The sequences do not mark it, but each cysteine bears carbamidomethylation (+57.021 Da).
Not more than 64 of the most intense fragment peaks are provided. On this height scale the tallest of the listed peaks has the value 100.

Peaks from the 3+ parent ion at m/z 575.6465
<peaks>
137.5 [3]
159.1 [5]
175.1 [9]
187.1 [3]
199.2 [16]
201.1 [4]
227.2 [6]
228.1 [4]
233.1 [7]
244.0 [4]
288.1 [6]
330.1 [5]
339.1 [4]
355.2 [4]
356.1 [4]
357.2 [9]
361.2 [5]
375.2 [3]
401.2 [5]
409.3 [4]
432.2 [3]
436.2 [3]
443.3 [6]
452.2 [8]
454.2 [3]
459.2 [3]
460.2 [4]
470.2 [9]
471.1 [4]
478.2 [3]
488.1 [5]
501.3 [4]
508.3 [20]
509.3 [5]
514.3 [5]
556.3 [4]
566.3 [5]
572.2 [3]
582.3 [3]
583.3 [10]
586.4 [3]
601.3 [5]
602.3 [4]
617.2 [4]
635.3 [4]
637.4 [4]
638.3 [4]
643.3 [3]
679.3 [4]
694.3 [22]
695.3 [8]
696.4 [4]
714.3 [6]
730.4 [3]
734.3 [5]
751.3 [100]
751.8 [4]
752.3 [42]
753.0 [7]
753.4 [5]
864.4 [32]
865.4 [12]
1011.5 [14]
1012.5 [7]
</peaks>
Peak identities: 175.1 (y1), 361.2 (y3), 508.3 (y4), 637.4 (y5), 694.3 (y6), 751.3 (y7), 864.4 (y8), 1011.5 (y9), 227.2 (b2), 514.3 (b5), 601.3 (b6), 734.3 (y7-NH3), 583.3 (b6-H2O), 199.2 (a2), 357.2 (a4), 509.3 (y4 isotope), 695.3 (y6 isotope), 865.4 (y8 isotope), 1012.5 (y9 isotope)
Peptide: LISAESLFIGGEFSVR
Confidence: 99%
Runners-up: none
Modifications: none
Chemical formula: C79H125N19O24
Theoretical neutral mass: 1723.9145 Da
Mass error: +1.8 ppm
Protein: Phycobilisome linker polypeptide (Tery_4105, Q10XB1)
Residues: 45-60
Observed mass: 1723.918 Da

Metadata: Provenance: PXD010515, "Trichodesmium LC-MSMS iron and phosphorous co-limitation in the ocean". Origin (species): Trichodesmium erythraeum IMS101. Sample details: strain: IMS101. The enzyme used for digestion was trypsin. Instrument | Orbitrap Fusion. Fragment m/z values are accurate only to about 0.5.